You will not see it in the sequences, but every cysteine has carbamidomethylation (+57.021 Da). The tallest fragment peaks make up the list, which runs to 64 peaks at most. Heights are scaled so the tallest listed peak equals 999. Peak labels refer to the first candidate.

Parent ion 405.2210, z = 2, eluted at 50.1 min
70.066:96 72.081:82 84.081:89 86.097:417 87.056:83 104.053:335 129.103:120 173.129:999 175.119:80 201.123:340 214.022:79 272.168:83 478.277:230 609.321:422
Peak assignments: y1 +R 175.119, y4 +VGF 478.277, y5 +M 609.321, b2 +SL 201.123, a2 173.129, imm. V 72.081, imm. L/I 86.097, imm. M 104.053
Top candidate: SLMVGFR, firm
Modified residues: none
Precursor mass error: +1.1 ppm
Matched intensity: 84%
Backbone bonds with an ion: 3 of 6
Residues the ladder does not order: S1-L2, V4-F6

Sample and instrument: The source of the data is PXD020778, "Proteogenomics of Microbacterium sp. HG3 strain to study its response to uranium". Organism of origin: Microbacterium sp. Sample conditions: strain: HG3. Protein digestion was performed with trypsin. The data come from Q Exactive HF.